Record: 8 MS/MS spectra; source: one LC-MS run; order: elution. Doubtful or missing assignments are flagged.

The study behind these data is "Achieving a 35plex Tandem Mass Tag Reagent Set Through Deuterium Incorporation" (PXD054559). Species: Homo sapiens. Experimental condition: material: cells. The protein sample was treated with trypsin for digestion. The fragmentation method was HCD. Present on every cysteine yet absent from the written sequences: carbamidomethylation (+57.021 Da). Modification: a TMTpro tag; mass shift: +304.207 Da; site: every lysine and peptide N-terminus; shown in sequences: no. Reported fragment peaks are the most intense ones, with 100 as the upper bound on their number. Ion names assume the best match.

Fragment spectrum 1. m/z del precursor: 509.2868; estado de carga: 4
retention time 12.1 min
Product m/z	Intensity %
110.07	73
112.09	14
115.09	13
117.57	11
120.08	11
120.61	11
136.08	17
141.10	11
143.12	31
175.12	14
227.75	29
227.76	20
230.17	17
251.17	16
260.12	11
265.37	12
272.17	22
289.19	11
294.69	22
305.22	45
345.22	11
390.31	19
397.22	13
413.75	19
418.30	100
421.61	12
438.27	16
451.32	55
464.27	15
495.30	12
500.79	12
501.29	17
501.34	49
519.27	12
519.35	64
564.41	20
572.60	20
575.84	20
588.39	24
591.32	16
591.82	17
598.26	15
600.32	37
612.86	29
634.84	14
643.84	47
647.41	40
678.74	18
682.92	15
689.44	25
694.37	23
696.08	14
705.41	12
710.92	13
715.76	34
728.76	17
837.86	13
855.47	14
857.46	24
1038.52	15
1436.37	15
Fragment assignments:
- 451.32: y1 +K
- 588.39: y2 +H
- 294.69: y2++
- 345.22: y3++ +T
- 413.75: y4++ +H
- 464.27: y5++ +T
- 600.32: y8++ +GQS
- 643.84: y9++ +S
- 694.37: y10++ +T
- 418.30: b1 +L
- 519.35: b2 +T
- 647.41: b3 +Q
- 591.32: y8-H2O++
- 591.82: y8-NH3++
- 634.84: y9-H2O++
- 501.34: b2-H2O
- 390.31: a1
- 110.07: H immonium
- 305.22: cleaved tag
Candidate sequences:
- LTQTSGQSTHTHK 0.99
Chemical formula: C74[13C]14H146N22[15N]4O28; Protein's organism: Homo sapiens

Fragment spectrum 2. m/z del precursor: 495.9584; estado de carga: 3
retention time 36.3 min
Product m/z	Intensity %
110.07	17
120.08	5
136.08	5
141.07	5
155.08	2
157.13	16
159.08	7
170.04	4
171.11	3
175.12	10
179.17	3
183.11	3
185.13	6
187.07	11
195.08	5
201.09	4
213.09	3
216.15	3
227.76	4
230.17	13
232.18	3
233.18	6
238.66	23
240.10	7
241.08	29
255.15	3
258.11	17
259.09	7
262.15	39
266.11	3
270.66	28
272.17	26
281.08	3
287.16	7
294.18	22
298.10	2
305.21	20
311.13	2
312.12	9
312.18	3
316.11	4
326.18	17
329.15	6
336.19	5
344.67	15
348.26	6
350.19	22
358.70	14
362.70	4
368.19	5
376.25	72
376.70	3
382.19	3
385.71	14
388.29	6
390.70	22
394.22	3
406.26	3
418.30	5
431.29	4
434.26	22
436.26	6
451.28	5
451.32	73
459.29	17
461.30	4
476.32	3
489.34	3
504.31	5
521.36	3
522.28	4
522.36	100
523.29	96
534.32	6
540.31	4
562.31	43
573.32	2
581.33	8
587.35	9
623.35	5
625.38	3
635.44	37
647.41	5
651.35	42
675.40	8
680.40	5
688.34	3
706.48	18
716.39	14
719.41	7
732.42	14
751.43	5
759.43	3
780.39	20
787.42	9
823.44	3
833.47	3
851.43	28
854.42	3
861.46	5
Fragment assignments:
- 451.32: y1 +K
- 522.36: y2 +A
- 635.44: y3 +L
- 706.48: y4 +A
- 376.25: b1 +A
- 523.29: b2 +M(ox)
- 651.35: b3 +Q
- 780.39: b4 +E
- 851.43: b5 +A
- 459.29: b2-CH4SO
- 587.35: b3-CH4SO
- 716.39: b4-CH4SO
- 787.42: b5-CH4SO
- 348.26: a1
- 623.35: a3
- 311.13: int(QEA-H2O)
- 329.15: int(QEA)
- 305.21: cleaved tag
Candidate sequences:
- AM(ox)QEALAK 0.99
Chemical formula: C52[13C]14H114N12[15N]4O19S; Protein's organism: Homo sapiens

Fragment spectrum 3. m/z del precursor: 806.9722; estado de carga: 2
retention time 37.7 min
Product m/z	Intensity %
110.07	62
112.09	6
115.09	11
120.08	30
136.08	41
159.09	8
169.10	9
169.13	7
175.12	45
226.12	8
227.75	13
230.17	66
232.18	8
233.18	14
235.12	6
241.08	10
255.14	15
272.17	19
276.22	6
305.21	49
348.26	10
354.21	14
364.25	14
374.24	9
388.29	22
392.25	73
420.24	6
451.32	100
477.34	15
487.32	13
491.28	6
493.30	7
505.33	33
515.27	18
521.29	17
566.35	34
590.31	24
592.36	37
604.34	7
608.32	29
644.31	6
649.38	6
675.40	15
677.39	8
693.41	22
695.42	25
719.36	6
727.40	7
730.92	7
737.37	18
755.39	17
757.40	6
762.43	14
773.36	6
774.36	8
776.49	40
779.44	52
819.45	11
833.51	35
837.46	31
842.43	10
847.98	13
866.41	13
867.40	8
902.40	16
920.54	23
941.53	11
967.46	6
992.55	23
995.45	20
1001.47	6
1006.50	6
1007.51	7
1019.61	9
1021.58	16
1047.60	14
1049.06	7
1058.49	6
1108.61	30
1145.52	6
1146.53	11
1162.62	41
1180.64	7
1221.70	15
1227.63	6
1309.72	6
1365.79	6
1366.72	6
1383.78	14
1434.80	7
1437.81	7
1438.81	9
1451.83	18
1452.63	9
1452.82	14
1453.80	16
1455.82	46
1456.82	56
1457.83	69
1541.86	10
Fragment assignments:
- 451.32: y1 +K
- 566.35: y2 +D
- 776.49: y4 +PL
- 833.51: y5 +G
- 920.54: y6 +S
- 1021.58: y7 +T
- 1108.61: y8 +S
- 1221.70: y9 +I
- 392.25: b1 +S
- 505.33: b2 +I
- 592.36: b3 +S
- 693.41: b4 +T
- 837.46: b6 +SG
- 1047.60: b8 +PL
- 1162.62: b9 +D
- 487.32: b2-H2O
- 675.40: b4-H2O
- 762.43: b5-H2O
- 819.45: b6-H2O
- 364.25: a1
- 477.34: a2
- 1019.61: a8
- 305.21: cleaved tag
Candidate sequences:
- SISTSGPLDK 0.99
Chemical formula: C58[13C]14H123N13[15N]4O23; Protein's organism: Homo sapiens
Likely co-fragmented peptide: ESSEEEYDSGVEEEGWPR, 3+, precursor 806.69. Ions: y1 175.12, y2 272.17, y4 515.27, b2 521.29, b3 608.32, b4 737.37, y6 773.36, b5 866.41, y7 902.40, b6 995.45, y8 1001.47, y9 1058.49, y10 1145.52

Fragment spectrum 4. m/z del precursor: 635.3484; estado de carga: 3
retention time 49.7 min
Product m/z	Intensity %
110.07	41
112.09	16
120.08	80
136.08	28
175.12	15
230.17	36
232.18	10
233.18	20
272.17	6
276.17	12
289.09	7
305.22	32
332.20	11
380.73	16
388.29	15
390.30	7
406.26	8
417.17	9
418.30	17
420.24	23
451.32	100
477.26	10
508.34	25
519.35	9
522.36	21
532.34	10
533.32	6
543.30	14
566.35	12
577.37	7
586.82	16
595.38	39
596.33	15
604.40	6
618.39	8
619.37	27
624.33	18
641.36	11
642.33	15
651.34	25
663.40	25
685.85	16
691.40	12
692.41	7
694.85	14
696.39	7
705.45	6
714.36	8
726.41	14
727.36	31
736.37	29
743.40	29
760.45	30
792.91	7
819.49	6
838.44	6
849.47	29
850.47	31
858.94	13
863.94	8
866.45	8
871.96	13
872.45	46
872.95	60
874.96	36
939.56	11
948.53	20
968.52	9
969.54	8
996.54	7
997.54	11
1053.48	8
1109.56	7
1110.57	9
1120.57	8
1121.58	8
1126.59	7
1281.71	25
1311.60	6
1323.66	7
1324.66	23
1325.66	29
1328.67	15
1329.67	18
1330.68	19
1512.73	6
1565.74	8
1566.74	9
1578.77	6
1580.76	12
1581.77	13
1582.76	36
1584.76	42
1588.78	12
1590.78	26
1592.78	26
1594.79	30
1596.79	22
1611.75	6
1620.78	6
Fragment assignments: none made
Candidate sequences: unknown

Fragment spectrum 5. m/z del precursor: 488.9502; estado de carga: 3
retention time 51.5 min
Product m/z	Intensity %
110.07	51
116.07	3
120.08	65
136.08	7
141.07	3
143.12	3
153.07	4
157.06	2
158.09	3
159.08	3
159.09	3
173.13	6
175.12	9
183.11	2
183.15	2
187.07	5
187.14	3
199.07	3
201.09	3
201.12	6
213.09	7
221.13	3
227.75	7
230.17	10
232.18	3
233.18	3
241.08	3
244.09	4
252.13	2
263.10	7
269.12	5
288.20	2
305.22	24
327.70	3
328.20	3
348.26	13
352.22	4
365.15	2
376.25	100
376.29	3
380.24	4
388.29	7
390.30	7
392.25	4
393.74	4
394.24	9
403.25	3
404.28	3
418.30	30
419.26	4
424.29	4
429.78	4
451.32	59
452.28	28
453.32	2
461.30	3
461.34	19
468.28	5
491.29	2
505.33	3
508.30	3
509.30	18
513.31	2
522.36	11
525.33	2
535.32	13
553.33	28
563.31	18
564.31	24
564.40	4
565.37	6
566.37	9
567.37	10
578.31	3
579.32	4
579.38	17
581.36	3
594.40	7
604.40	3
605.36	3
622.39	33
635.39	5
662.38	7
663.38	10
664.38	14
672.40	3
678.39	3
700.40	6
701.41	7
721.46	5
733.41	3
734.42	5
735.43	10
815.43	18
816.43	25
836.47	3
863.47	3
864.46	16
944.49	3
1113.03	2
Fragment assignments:
- 451.32: y1 +K
- 522.36: y2 +A
- 579.38: y3 +G
- 452.28: b1 +F
- 553.33: b2 +T
- 700.40: b3 +F
- 815.43: b4 +D
- 505.33: y2-NH3
- 535.32: b2-H2O
- 424.29: a1
- 525.33: a2
- 672.40: a3
- 244.09: int(DAG)
- 120.08: F immonium
- 305.22: cleaved tag
Candidate sequences:
- FTFDAGAK 0.99
Chemical formula: C56[13C]14H107N11[15N]4O18; Protein's organism: Homo sapiens

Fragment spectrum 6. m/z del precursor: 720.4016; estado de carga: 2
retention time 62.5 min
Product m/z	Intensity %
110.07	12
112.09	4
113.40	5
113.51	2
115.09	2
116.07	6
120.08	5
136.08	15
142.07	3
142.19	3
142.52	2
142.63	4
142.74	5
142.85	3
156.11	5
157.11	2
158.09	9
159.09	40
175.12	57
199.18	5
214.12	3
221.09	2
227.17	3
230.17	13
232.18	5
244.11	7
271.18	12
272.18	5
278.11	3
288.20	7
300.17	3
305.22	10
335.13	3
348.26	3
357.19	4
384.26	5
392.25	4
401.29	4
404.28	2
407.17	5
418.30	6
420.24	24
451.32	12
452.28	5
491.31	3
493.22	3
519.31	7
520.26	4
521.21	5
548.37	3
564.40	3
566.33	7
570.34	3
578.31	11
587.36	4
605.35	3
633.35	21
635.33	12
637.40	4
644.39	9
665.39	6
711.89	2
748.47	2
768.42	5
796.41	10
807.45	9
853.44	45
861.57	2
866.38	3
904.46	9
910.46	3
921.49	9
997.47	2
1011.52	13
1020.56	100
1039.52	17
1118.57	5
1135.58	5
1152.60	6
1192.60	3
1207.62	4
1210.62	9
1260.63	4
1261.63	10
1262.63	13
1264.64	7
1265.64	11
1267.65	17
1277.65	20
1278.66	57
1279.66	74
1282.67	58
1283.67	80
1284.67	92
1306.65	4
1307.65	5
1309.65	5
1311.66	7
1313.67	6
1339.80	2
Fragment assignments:
- 175.12: y1 +R
- 288.20: y2 +I
- 401.29: y3 +I
- 587.36: y4 +W
- 644.39: y5 +G
- 807.45: y6 +Y
- 921.49: y7 +N
- 1020.56: y8 +V
- 420.24: b1 +D
- 519.31: b2 +V
- 633.35: b3 +N
- 796.41: b4 +Y
- 853.44: b5 +G
- 1039.52: b6 +W
- 1152.60: b7 +I
- 157.11: y1-H2O
- 158.09: y1-NH3
- 271.18: y2-NH3
- 384.26: y3-NH3
- 570.34: y4-NH3
- 904.46: y7-NH3
- 1135.58: b7-NH3
- 392.25: a1
- 491.31: a2
- 605.35: a3
- 768.42: a4
- 1011.52: a6
- 711.89: parent-NH3++
- 335.13: int(NYG)
- 357.19: int(GWI)
- 407.17: int(YGW)
- 520.26: int(YGWI)
- 521.21: int(NYGW)
- 112.09: R-NH3 immonium
- 136.08: Y immonium
- 159.09: W immonium
- 305.22: cleaved tag
Candidate sequences:
- DVNYGWIIR 0.99
Chemical formula: C61[13C]7H103N15[15N]2O17; Protein's organism: Homo sapiens

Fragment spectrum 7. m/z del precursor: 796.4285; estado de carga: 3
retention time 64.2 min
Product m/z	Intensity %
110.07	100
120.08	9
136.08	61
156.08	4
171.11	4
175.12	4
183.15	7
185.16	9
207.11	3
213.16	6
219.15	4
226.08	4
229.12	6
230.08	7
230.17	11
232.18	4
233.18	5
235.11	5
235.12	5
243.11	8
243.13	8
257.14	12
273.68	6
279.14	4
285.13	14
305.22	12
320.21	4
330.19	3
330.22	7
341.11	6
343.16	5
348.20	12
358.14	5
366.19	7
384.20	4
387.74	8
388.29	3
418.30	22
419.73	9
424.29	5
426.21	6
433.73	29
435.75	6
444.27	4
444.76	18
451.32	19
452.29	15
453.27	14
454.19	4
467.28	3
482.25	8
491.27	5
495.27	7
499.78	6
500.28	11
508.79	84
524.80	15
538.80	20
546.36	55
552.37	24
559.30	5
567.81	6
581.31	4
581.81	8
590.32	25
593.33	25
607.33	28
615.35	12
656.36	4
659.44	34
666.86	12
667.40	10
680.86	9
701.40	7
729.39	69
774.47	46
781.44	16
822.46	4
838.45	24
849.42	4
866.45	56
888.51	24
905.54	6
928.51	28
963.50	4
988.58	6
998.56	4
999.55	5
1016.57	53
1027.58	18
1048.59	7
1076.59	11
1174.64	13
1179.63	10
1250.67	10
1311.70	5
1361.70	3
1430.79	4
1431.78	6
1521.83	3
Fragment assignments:
- 451.32: y1 +K
- 552.37: y2 +T
- 781.44: y4 +ND
- 928.51: y5 +F
- 1027.58: y6 +V
- 1174.64: y7 +F
- 1311.70: y8 +H
- 656.36: y8++
- 1521.83: y10 +PL
- 452.29: b1 +F
- 615.35: b2 +Y
- 729.39: b3 +N
- 866.45: b4 +H
- 433.73: b4++
- 963.50: b5 +P
- 482.25: b5++
- 1076.59: b6 +L
- 538.80: b6++
- 607.33: b7++ +H
- 680.86: b8++ +F
- 849.42: b4-NH3
- 424.29: a1
- 701.40: a3
- 838.45: a4
- 1048.59: a6
- 230.08: int(ND)
- 235.12: int(HP)
- 257.14: int(HF-CO)
- 285.13: int(HF)
- 348.20: int(HPL)
- 384.20: int(HFV)
- 495.27: int(PLHF)
- 110.07: H immonium
- 120.08: F immonium
- 136.08: Y immonium
- 305.22: cleaved tag
Candidate sequences:
- FYNHPLHFVFNDTK 0.99
Chemical formula: C102[13C]14H165N23[15N]4O27

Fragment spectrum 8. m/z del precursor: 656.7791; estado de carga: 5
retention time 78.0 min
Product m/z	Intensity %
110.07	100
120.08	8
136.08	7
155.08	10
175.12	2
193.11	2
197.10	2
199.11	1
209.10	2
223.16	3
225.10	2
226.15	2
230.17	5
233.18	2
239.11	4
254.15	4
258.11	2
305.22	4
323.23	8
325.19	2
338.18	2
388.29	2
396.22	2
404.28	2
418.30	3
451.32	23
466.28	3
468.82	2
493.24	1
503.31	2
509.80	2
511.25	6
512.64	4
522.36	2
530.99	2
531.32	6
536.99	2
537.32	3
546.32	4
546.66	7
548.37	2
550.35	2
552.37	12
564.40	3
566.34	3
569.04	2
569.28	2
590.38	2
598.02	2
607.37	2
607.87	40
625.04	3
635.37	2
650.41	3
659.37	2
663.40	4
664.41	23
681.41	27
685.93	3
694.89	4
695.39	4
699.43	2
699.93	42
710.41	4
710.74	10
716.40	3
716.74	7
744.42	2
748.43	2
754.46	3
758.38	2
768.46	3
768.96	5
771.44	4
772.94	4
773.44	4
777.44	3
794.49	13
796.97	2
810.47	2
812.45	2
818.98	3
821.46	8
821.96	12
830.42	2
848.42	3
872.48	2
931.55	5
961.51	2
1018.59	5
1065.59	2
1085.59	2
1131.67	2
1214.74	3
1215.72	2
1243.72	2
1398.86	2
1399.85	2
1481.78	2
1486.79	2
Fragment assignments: none made
Candidate sequences: unknown